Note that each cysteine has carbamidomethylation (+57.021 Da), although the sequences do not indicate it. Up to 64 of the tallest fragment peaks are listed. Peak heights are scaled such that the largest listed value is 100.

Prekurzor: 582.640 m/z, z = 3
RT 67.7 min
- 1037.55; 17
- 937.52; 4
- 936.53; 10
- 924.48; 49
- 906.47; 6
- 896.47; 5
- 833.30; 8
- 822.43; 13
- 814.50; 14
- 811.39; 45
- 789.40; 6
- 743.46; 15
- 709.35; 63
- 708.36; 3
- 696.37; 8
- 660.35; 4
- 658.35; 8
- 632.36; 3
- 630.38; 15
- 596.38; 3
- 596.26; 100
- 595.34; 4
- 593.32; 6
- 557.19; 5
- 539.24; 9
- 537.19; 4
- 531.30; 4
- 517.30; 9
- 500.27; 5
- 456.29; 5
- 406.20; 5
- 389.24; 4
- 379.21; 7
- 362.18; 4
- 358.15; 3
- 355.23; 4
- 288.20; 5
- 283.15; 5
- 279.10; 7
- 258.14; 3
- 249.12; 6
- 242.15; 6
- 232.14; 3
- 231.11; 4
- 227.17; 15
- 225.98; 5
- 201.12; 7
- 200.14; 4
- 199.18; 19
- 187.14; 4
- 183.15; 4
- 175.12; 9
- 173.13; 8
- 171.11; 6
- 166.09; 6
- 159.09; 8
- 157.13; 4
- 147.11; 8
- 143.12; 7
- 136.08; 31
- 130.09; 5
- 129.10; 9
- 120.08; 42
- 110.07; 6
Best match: STVHTAVDLLLGCFGR
P(correct): 99%
Modifications: only the fixed ones
Theoretical neutral mass: 1744.8930 Da
Intensity explained: 63%
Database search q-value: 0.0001
Order taken from the database: S1-V7
Fragment ions:
imm H 110.07
imm F 120.08
int AV-CO 143.12
int AV 171.11
int TV-CO 173.13
y1 175.12
int LL-CO 199.18
int TV 201.12
int LL 227.17
y2 232.14
y3-NH3 362.18
y3 379.21
b8^2 406.20
y4 539.24
b12-H2O^2 595.34
y5 596.26
b7 696.37
y6 709.35
b8 811.39
y7 822.43
b9-H2O 906.47
b9 924.48
b10 1037.55

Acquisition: The sample derives from Scophthalmus maximus. Conditions of this sample: material: liver lipid droplets; time: 48 hours post-injection; treatment: PBS injection (control). Protein cleavage by trypsin. The peptide ions were fragmented by HCD; the mass spectrometer was Q Exactive HF.